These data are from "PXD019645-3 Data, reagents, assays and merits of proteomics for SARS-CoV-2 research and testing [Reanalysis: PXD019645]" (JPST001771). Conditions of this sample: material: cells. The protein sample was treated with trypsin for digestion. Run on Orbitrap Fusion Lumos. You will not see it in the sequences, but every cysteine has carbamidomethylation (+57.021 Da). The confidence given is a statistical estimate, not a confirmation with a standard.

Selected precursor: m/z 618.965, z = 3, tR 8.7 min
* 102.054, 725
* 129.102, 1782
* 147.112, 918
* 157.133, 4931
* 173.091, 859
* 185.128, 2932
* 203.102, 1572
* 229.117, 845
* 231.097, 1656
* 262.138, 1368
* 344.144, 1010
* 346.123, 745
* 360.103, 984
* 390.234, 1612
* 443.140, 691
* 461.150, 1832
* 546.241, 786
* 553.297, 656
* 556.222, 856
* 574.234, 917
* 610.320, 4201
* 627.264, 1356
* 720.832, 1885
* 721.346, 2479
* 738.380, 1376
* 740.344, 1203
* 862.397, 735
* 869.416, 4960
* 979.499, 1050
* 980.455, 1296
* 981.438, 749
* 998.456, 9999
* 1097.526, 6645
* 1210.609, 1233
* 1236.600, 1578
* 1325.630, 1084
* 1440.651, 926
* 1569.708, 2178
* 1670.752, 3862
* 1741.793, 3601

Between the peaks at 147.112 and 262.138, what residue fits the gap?
Measured gap 115.026 versus residue mass 115.027: a match to aspartate (D).

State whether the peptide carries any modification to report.
No, none.

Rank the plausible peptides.
IATEDDLVEMQGYKDK
Chance of being right: 0.99

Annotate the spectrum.
immonium E at 102.054 | y1-H2O at 129.102 | y1 at 147.112 | a2 at 157.133 | int(AT) at 173.091 | b2 at 185.128 | int(TE-CO) at 203.102 | int(DL) at 229.117 | int(TE) at 231.097 | y2 at 262.138 | int(DDL) at 344.144 | int(TED) at 346.123 | int(EDD) at 360.103 | y3 at 390.234 | int(TEDD) at 461.150 | y4 at 553.297 | y5 at 610.320 | b6-H2O at 627.264 | y12++ at 720.832 | y6-NH3 at 721.346 | y6 at 738.380 | b7-H2O at 740.344 | y15-H2O++ at 862.397 | y7 at 869.416 | y8-H2O at 980.455 | y8-NH3 at 981.438 | y8 at 998.456 | y9 at 1097.526 | y10 at 1210.609 | y11 at 1325.630 | y12 at 1440.651 | y13 at 1569.708 | y14 at 1670.752 | y15 at 1741.793

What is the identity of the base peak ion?
m/z 998.456 = y8; the last 8 residues (EMQGYKDK), charge 1+.

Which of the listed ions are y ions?
y1, y2, y3, y4, y5, y6, y7, y8, y9, y10, y11, y12, y13, y14 and y15.

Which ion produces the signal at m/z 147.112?
Ion y1 is the peak at m/z 147.112: the last residue (K), charge 1+.